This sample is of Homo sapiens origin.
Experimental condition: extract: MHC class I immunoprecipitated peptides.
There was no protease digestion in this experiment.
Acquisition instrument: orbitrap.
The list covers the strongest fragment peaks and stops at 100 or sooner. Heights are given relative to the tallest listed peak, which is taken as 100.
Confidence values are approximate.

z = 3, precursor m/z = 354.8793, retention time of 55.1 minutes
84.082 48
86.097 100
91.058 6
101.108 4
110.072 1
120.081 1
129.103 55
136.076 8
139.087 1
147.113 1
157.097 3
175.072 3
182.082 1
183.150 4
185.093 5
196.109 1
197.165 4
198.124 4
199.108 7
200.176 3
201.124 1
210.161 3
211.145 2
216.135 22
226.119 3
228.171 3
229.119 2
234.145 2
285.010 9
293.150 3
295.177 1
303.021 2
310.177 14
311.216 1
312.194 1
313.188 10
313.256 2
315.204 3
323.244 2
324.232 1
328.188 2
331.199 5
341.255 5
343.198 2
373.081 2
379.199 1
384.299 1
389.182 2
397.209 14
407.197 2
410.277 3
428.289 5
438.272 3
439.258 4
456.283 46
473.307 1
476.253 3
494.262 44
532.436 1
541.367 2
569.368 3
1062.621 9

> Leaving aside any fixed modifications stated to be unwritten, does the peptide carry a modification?
The answer is no.

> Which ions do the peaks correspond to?
y1	182.082
y2	310.177
y3	397.209
y3(2+)	199.108
y4	494.262
b2	228.171
b3	341.255
b4	456.283
b5	569.368
y2-NH3	293.150
y3-H2O	379.199
y4-H2O	476.253
b2-H2O	210.161
b2-NH3	211.145
b3-H2O	323.244
b3-NH3	324.232
b4-H2O	438.272
b4-NH3	439.258
a1	101.108
a2	200.176
a4	428.289
parent	1062.621
internal PS-CO	157.097
internal PS	185.093
internal SK-H2O	198.124
internal LD-CO	201.124
internal SK	216.135
internal LD	229.119
internal PSK-H2O	295.177
internal PSK	313.188
internal VLD	328.188
imm(K-NH3)	84.082
imm(L/I)	86.097
imm(Y)	136.076

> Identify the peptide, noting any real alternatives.
KVLDIPSKY [very strong]

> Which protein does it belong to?
Lysine-specific demethylase 5A (KDM5A, P29375), residues 1587 to 1595.

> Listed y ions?
y1, y2, y3 and y4.

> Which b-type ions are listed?
b2, b3, b4 and b5.